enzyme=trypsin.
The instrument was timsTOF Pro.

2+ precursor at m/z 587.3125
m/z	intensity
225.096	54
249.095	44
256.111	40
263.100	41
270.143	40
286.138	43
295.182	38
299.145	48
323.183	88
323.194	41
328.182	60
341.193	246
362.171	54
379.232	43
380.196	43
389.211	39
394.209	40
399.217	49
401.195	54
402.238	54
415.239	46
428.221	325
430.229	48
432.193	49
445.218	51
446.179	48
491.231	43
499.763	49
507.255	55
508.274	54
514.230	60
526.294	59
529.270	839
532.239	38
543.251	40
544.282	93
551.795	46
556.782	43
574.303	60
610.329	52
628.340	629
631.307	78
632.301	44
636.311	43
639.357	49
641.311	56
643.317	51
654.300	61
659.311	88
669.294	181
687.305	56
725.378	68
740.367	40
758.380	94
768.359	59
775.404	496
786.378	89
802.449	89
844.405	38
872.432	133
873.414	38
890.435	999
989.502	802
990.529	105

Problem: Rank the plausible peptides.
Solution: AIVDFVTSHGK - very strong

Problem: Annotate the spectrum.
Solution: 341.193 -> y3 | 428.221 -> y4 | 529.270 -> y5 | 628.340 -> y6 | 775.404 -> y7 | 890.435 -> y8 | 989.502 -> y9 | 551.795 -> y10++ | 399.217 -> b4 | 323.183 -> y3-H2O | 610.329 -> y6-H2O | 758.380 -> y7-NH3 | 872.432 -> y8-H2O | 873.414 -> y8-NH3 | 225.096 -> internal SH | 263.100 -> internal DF | 328.182 -> internal IVD | 362.171 -> internal VDF

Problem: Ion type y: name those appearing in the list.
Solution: y3, y4, y5, y6, y7, y8, y9 and y10.

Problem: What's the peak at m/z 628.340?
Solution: The peak at m/z 628.340 is assigned to y6, which represents the last 6 residues (VTSHGK), charge 1+.

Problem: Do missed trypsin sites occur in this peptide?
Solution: None.